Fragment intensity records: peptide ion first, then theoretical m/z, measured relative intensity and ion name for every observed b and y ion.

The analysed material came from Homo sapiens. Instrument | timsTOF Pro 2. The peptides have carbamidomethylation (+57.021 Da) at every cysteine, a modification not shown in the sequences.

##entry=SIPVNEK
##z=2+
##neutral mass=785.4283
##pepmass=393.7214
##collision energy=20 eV
{201.123, 8%} "b2"
{390.198, 30%} "y3"
{397.245, 12%} "b4"
{489.267, 7%} "y4"
{586.320, 100%} "y5"
{640.330, 4%} "b6"
END

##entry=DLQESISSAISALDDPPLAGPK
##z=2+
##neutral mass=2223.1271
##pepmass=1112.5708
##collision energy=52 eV
{372.224, 32%} "y4"
{573.251, 51%} "b5"
{679.414, 100%} "y7"
{686.336, 35%} "b6"
{773.368, 66%} "b7"
{794.441, 51%} "y8"
{860.400, 57%} "b8"
{909.468, 95%} "y9"
{931.437, 78%} "b9"
{1022.552, 56%} "y10"
{1044.521, 41%} "b10"
{1180.621, 59%} "y12"
{1293.705, 89%} "y13"
END

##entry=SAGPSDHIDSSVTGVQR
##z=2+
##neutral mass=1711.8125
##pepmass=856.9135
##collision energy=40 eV
{459.267, 43%} "y4"
{652.269, 100%} "b7"
{765.353, 40%} "b8"
{880.380, 33%} "b9"
{948.474, 31%} "y9"
{1061.559, 47%} "y10"
END

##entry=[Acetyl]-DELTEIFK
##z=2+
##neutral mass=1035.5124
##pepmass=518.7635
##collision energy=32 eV
{294.181, 77%} "y2"
{407.265, 76%} "y3"
{536.308, 48%} "y4"
{630.262, 100%} "b5"
{637.356, 54%} "y5"
{743.346, 47%} "b6"
END

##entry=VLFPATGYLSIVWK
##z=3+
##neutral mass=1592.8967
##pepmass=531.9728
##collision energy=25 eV
{333.192, 41%} "y2"
{373.234, 42%} "y6 2+"
{432.261, 23%} "y3"
{457.281, 23%} "b4"
{533.800, 29%} "y9 2+"
{545.345, 10%} "y4"
{617.845, 100%} "y11 2+"
{629.366, 22%} "b6"
{632.377, 74%} "y5"
{686.387, 32%} "b7"
{691.379, 34%} "y12 2+"
{745.461, 60%} "y6"
{849.451, 40%} "b8"
{908.524, 12%} "y7"
{965.545, 19%} "y8"
{1066.593, 18%} "y9"
{1137.630, 16%} "y10"
END

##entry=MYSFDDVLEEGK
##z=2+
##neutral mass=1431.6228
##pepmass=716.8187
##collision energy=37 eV
{295.111, 35%} "b2"
{333.177, 22%} "y3"
{382.143, 37%} "b3"
{462.219, 100%} "y4"
{529.212, 9%} "b4"
{575.304, 32%} "y5"
{674.372, 50%} "y6"
{759.265, 12%} "b6"
{789.399, 59%} "y7"
{858.334, 12%} "b7"
{904.426, 30%} "y8"
{1051.494, 47%} "y9"
{1138.526, 56%} "y10"
{1229.503, 29%} "b10"
{1286.525, 11%} "b11"
{1301.590, 11%} "y11"
END

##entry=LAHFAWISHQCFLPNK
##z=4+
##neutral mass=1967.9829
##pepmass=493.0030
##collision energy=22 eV
{261.156, 23%} "y2"
{322.187, 17%} "b3"
{358.208, 50%} "y3"
{363.690, 33%} "b6 2+"
{469.256, 16%} "b4"
{471.293, 15%} "y4"
{522.258, 26%} "y8 2+"
{540.293, 18%} "b5"
{565.774, 37%} "y9 2+"
{596.307, 36%} "b10 2+"
{618.361, 20%} "y5"
{622.316, 100%} "y10 2+"
{676.322, 26%} "b11 2+"
{715.356, 28%} "y11 2+"
{726.372, 35%} "b6"
{749.856, 23%} "b12 2+"
{750.874, 28%} "y12 2+"
{778.392, 9%} "y6"
{806.398, 25%} "b13 2+"
{824.409, 33%} "y13 2+"
{839.456, 11%} "b7"
{906.450, 14%} "y7"
{1043.509, 10%} "y8"
{1191.606, 18%} "b10"
END

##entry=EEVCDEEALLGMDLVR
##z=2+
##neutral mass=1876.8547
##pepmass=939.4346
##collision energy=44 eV
{358.161, 35%} "b3"
{633.218, 41%} "b5"
{690.360, 100%} "y6"
{762.261, 14%} "b6"
{803.444, 33%} "y7"
{916.528, 62%} "y8"
{962.341, 31%} "b8"
{987.566, 35%} "y9"
{1075.425, 39%} "b9"
{1116.608, 41%} "y10"
{1188.509, 44%} "b10"
{1245.530, 16%} "b11"
END

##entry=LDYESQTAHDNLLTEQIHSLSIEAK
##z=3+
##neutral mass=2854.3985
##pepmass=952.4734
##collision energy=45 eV
{347.193, 27%} "y3"
{442.745, 27%} "y8 2+"
{460.277, 21%} "y4"
{499.287, 44%} "y9 2+"
{521.224, 19%} "b4"
{547.309, 47%} "y5"
{608.256, 25%} "b5"
{627.838, 29%} "y11 2+"
{637.768, 57%} "b11 2+"
{660.393, 29%} "y6"
{678.362, 27%} "y12 2+"
{694.310, 23%} "b12 2+"
{734.904, 51%} "y13 2+"
{736.315, 29%} "b6"
{747.425, 25%} "y7"
{801.376, 27%} "b14 2+"
{884.484, 100%} "y8"
{905.981, 26%} "y16 2+"
{929.926, 42%} "b16 2+"
{974.510, 27%} "y17 2+"
{986.468, 25%} "b17 2+"
{997.568, 7%} "y9"
{1010.029, 13%} "y18 2+"
{1045.458, 38%} "b9"
{1054.998, 51%} "b18 2+"
{1060.553, 55%} "y19 2+"
{1098.514, 20%} "b19 2+"
{1124.582, 28%} "y20 2+"
{1125.626, 17%} "y10"
{1319.635, 28%} "b23 2+"
{1355.154, 32%} "b24 2+"
{1355.717, 7%} "y12"
{1371.664, 27%} "y24 2+"
{1500.697, 12%} "b13"
END